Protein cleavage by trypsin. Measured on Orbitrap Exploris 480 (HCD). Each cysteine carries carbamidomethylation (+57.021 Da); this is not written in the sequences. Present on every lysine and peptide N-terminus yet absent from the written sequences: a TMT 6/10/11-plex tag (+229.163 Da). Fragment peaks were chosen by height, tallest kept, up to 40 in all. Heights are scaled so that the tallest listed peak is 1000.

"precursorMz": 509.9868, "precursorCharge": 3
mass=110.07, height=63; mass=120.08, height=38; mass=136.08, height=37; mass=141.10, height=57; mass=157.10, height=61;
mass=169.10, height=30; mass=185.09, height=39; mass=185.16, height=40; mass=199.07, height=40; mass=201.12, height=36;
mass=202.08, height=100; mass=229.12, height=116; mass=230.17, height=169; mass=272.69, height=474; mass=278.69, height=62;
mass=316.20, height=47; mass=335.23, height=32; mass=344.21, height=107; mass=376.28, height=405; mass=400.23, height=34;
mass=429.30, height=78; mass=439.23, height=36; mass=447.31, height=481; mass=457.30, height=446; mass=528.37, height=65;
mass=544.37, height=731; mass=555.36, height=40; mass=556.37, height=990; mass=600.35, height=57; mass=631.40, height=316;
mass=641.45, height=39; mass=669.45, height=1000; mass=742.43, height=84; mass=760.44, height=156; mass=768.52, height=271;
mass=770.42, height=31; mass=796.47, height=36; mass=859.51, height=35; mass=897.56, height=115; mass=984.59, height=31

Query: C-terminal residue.
Lysine, i.e. K.

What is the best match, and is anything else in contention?
NLVIVESPAK
ID confidence: 99%
Next best: none in contention

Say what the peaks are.
- int PA-CO, 141.10
- int SP-CO, 157.10
- int PA, 169.10
- int SP, 185.09
- int VE-CO, 201.12
- int VE, 229.12
- intact tag, 230.17
- y3^2, 272.69
- y4^2, 316.20
- b1, 344.21
- y1, 376.28
- a2, 429.30
- y2, 447.31
- b2, 457.30
- a3, 528.37
- y3, 544.37
- b3, 556.37
- y4, 631.40
- a4, 641.45
- b4, 669.45
- y5-H2O, 742.43
- y5, 760.44
- b5, 768.52
- y6, 859.51
- b6, 897.56
- b7, 984.59